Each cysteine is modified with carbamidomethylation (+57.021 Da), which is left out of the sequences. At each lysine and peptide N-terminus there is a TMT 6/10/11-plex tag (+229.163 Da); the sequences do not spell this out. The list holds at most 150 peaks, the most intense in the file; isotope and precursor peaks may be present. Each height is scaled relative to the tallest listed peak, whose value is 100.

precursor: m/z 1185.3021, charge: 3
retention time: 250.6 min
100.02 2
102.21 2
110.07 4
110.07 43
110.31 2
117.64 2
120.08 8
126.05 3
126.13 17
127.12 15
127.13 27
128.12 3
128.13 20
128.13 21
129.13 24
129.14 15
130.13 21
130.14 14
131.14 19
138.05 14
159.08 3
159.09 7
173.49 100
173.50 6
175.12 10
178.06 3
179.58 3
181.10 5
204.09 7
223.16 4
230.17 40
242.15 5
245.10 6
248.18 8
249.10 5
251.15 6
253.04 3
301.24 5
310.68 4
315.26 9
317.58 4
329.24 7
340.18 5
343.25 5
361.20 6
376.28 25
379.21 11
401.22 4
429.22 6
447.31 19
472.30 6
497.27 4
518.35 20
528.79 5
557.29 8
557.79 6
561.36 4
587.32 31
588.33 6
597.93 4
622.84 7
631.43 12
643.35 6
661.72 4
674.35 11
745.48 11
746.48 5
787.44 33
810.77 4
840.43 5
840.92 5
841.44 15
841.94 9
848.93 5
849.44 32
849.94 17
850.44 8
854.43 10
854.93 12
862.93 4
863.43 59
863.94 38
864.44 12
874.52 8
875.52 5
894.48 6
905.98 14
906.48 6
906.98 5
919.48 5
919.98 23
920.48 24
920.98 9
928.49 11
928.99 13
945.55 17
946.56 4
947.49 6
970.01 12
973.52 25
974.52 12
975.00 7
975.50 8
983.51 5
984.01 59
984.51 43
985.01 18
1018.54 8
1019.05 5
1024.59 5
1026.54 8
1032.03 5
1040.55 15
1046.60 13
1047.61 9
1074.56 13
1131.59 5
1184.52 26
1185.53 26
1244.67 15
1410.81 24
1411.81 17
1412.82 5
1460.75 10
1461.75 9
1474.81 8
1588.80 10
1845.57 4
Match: LEDSLWTGLTDQHIQIPM[Oxidation]AITAENLAAK
Confidence in the match: 0.99
PTMs: oxidation on M18
Formula: C152[13C]8H259N37[15N]2O49S
Monoisotopic mass: 3552.8904 Da
Backbone bonds with an ion: 23 of 27
Protein's organism: Sus scrofa
Order taken from the database: T10-D11, P17-I20
Ion assignments: 376.28 [y1], 447.31 [y2], 518.35 [y3], 631.43 [y4], 745.48 [y5], 874.52 [y6], 945.55 [y7], 1046.60 [y8], 1474.81 [y12], 343.25 [b1], 472.30 [b2], 587.32 [b3], 674.35 [b4], 787.44 [b5], 973.52 [b6], 1074.56 [b7], 1131.59 [b8], 1244.67 [b9], 1460.75 [b11], 1588.80 [b12], 863.43 [b13(2+)], 919.98 [b14(2+)], 984.01 [b15(2+)], 1040.55 [b16(2+)], 1410.81 [y12-CH4SO], 854.43 [b13-H2O(2+)], 854.93 [b13-NH3(2+)], 975.00 [b15-H2O(2+)], 1032.03 [b16-NH3(2+)], 315.26 [a1], 159.08 [internal TG], 223.16 [internal HI-CO], 242.15 [internal IQ], 245.10 [internal PM[Oxidation]], 251.15 [internal HI], 379.21 [internal QHI], 401.22 [internal LWT], 429.22 [internal IPM[Oxidation]A], 110.07 [immonium H], 159.09 [immonium W], 230.17 [intact tag], 126.13 [reporter ion], 127.12 [reporter ion], 127.13 [reporter ion], 128.12 [reporter ion], 128.13 [reporter ion], 128.13 [reporter ion], 129.13 [reporter ion], 129.14 [reporter ion], 130.13 [reporter ion], 130.14 [reporter ion], 131.14 [reporter ion], 588.33 [b3 iso1], 746.48 [y5 iso1], 863.94 [b13(2+) iso1], 864.44 [b13(2+) iso2], 875.52 [y6 iso1], 920.48 [b14(2+) iso1], 920.98 [b14(2+) iso2], 946.56 [y7 iso1], 974.52 [b6 iso1], 975.50 [b15-H2O(2+) iso1], 984.51 [b15(2+) iso1], 985.01 [b15(2+) iso2], 1047.61 [y8 iso1], 1411.81 [y12-CH4SO iso1], 1412.82 [y12-CH4SO iso2], 1461.75 [b11 iso1]

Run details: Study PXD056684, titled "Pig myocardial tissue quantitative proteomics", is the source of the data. The sample was taken from Sus scrofa domesticus. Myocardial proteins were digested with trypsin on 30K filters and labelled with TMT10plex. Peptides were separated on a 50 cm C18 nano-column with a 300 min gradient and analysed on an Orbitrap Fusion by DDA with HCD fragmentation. Experimental condition: strain: Large White; material: myocardial tissue. The protease here was trypsin. The peptide ions were fragmented by HCD; the mass spectrometer was Orbitrap Fusion.